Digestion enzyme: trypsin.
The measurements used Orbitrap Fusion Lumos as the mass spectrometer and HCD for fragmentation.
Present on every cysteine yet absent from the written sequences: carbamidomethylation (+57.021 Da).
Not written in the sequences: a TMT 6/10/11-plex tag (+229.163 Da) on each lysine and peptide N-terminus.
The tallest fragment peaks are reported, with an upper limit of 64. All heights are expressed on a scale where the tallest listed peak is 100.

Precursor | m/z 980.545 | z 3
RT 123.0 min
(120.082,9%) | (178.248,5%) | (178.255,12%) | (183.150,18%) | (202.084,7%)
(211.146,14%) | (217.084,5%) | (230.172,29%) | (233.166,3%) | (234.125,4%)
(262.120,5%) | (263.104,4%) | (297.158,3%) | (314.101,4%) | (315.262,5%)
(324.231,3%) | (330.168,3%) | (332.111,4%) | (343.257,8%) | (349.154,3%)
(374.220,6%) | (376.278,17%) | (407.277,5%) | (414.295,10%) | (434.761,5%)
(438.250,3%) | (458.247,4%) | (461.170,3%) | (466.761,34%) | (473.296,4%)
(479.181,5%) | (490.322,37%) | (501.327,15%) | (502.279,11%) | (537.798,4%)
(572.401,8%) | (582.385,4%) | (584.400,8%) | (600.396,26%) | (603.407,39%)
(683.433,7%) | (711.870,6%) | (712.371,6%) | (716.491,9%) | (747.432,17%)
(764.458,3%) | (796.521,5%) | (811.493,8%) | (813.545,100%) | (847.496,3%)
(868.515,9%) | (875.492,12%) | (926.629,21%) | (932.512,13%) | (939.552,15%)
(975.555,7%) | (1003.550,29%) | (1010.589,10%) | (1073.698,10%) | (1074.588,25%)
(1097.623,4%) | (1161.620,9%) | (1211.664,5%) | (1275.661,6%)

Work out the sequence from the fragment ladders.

The neutral mass is 2938.613 Da for the 3+ precursor at m/z 980.545.

y series, C-terminal end first, starting from the mass of water plus a proton (19.018):
y1 376.278: +357.260 = K(+229.16)
y2 490.322: +114.044 = N
y3 603.407: +113.085 = L/I
y4 716.491: +113.084 = L/I
y5 813.545: +97.054 = P
y6 926.629: +113.084 = L/I
y7 1073.698: +147.069 = F
Taking the last y ion from MH+ leaves 1865.92 = an unassigned stretch

The b-ion series, read from the N-terminus, with a start of 1.007 (one proton):
b1 343.257: +342.250 = L/I with the terminal +229.16
b2 414.295: +71.038 = A
b3 501.327: +87.032 = S
b4 600.396: +99.069 = V
b5 747.432: +147.036 = M(+15.99)
b6 875.492: +128.060 = Q
b7 932.512: +57.020 = G
b8 1003.550: +71.038 = A
b9 1074.588: +71.038 = A
b10 1161.620: +87.032 = S
b11 1275.661: +114.041 = N

Across the two ladders, b 1275.661 to the complement of y 1073.698: 591.27 = an unassigned stretch

These singly charged ions give only part of the sequence: LASVM[Oxidation]QGAASN[591.27 Da]FLPLLNK. L = Leu or Ile.

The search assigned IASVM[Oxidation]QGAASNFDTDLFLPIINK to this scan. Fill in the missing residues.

Gap 591.27 -> FDTDL (591.254)
Total: 2938.588 Da calculated, 2938.613 Da from the precursor.

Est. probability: 0.99
Ions assigned:
120.08 → imm(F)
183.15 → int. LP-CO
202.08 → int. SN
211.15 → int. LP
217.08 → int. DT
230.17 → intact tag
234.13 → int. NF-CO
262.12 → int. NF
263.10 → int. FD
314.10 → int. DTD-H2O
315.26 → a1
324.23 → int. LPI
330.17 → int. TDL
332.11 → int. DTD
343.26 → b1
349.15 → int. SNF
376.28 → y1
407.28 → y5^2
414.30 → b2
473.30 → y2-NH3
479.18 → int. FDTD
490.32 → y2
501.33 → b3
572.40 → a4
582.39 → b4-H2O
600.40 → b4
603.41 → y3
683.43 → b5-CH4SO
716.49 → y4
747.43 → b5
796.52 → y5-NH3
811.49 → b6-CH4SO
813.55 → y5
847.50 → a6
868.52 → b7-CH4SO
875.49 → b6
926.63 → y6
932.51 → b7
939.55 → b8-CH4SO
975.56 → a8
1003.55 → b8
1010.59 → b9-CH4SO
1073.70 → y7
1074.59 → b9
1097.62 → b10-CH4SO
1161.62 → b10
1211.66 → b11-CH4SO
1275.66 → b11